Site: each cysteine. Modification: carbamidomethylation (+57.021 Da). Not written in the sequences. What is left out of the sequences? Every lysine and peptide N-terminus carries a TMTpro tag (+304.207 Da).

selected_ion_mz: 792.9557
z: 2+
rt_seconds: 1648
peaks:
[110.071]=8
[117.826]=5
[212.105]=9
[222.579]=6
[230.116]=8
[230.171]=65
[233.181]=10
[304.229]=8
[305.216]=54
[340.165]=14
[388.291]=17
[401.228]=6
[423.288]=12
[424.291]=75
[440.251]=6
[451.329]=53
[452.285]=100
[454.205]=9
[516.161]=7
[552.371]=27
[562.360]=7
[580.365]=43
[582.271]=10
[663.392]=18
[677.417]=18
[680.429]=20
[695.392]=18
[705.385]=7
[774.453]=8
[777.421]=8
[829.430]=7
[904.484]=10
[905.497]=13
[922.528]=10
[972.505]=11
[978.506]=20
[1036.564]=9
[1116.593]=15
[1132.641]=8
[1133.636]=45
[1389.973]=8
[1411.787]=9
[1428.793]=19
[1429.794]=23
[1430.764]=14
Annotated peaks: [(212.105, "internal PN"), (230.116, "internal QT"), (305.216, "tag ion"), (340.165, "internal PNQ"), (424.291, "a1+"), (451.329, "y1+"), (452.285, "b1+"), (454.205, "internal PNQN"), (552.371, "y2+"), (663.392, "b3+"), (680.429, "y3+"), (905.497, "b5+"), (922.528, "y5+"), (1036.564, "y6+"), (1116.593, "b7-H2O+"), (1133.636, "y7+")]
Ranking:
1. FPNQNQTK (98%)
Bonds covered: 6 of 7; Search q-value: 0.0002; Measured neutral mass: 1583.897 Da; Order taken from the database: Q4-N5

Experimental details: Sample origin: Mus musculus. Sample conditions: material: medial prefrontal cortex. Protease: trypsin. The mass spectrometer was Orbitrap Fusion Lumos.